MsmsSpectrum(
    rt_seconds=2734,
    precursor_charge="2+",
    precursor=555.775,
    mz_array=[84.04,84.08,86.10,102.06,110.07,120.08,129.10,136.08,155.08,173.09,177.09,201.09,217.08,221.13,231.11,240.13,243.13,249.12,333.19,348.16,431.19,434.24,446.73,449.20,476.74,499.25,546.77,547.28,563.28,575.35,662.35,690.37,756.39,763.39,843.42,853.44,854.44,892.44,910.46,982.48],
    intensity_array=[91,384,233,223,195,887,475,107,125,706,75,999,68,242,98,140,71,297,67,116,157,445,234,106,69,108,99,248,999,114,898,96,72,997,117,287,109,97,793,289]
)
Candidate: AEFTVETRSA [99%]
Modified residues: none
Molecular formula: C47H75N13O18
Calculated mass: 1109.5353 Da
Explained intensity: 72%
Cleavages seen: 7 of 9
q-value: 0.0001
Taxon: Homo sapiens
Observed mass: 1109.535 Da
Order taken from the database: A1-E2, S9-A10
Ions assigned: 177.09: y2 +SA, 333.19: y3 +R, 434.24: y4 +T, 563.28: y5 +E, 662.35: y6 +V, 763.39: y7 +T, 910.46: y8 +F, 201.09: b2 +AE, 348.16: b3 +F, 449.20: b4 +T, 892.44: y8-H2O, 446.73: y8-H2O++, 431.19: b4-H2O, 173.09: a2, 546.77: parent-H2O++, 221.13: int FT-CO, 231.11: int FT-H2O, 249.12: int FT, 84.04: E-H2O immonium, 102.06: E immonium, 120.08: F immonium

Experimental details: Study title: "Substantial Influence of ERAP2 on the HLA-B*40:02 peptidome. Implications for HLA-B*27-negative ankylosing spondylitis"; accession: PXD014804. Origin (species): Homo sapiens. Sample conditions: strain: HMy2.C1R transfected with HLA-B*40:02; material: B lymphoblastoid cells; extract: HLA class I-bound peptides (W6/32 immunoaffinity, acid elution). Undigested sample; no protease applied. The spectra come from Q Exactive, and fragmentation was by HCD.